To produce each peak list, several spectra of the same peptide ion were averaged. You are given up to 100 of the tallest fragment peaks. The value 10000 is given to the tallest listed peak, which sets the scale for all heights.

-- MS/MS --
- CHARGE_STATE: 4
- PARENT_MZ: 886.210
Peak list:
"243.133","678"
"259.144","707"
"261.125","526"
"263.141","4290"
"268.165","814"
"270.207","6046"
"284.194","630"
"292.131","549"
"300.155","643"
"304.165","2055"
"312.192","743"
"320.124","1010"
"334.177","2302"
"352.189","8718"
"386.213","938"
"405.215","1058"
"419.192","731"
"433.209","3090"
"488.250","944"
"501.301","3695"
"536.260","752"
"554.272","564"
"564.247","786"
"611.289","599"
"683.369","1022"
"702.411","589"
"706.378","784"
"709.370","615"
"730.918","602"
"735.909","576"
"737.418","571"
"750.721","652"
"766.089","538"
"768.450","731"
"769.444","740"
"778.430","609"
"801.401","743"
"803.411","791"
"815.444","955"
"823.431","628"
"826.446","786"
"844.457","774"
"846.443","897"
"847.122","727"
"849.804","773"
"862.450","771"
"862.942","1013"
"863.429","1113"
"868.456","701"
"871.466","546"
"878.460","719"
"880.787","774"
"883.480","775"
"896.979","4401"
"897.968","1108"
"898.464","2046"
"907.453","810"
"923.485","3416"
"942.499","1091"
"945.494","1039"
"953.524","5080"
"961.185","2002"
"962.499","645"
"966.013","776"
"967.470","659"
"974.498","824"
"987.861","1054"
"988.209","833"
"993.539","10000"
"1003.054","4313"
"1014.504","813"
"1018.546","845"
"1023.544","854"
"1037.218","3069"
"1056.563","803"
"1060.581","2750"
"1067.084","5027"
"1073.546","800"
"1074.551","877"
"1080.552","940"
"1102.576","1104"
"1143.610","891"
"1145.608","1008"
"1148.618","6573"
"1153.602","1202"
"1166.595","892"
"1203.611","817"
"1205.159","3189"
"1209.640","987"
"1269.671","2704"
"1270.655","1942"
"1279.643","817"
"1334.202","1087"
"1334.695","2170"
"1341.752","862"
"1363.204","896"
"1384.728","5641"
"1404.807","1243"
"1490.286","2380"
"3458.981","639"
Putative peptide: FGVEMPITEEIYQVLYC(+57.02)GKNAREAALTLLGR (0.90)
PTMs: carbamidomethylation on C17
Formula: C158H253N41O47S2
Matched intensity: 45%
Protein match: Glycerol-3-phosphate dehydrogenase [NAD(P)+] (gpsA, P0A6S7)
Order not shown by the fragments: F1-V3, C17-R31
Identified fragments: int EI 243.133 | int LLG 284.194 | int YQ 292.131 | b3 304.165 | int PIT 312.192 | a4 405.215 | b4 433.209 | a5 536.260 | b5 564.247 | int PITEEI 683.369 | y20³⁺ 766.089 | y15²⁺ 815.444 | y16²⁺ 896.979 | y24³⁺ 923.485 | y17²⁺ 953.524 | y25³⁺ 961.185 | y26³⁺ 993.539 | y18²⁺ 1003.054 | y27³⁺ 1037.218 | y19²⁺ 1067.084 | y20²⁺ 1148.618 | y21²⁺ 1205.159 | y22²⁺ 1269.671 | y23²⁺ 1334.202 | y23²⁺ iso1 1334.695 | y24²⁺ 1384.728

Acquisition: Origin (species): Escherichia coli. The spectra were recorded with HCD fragmentation.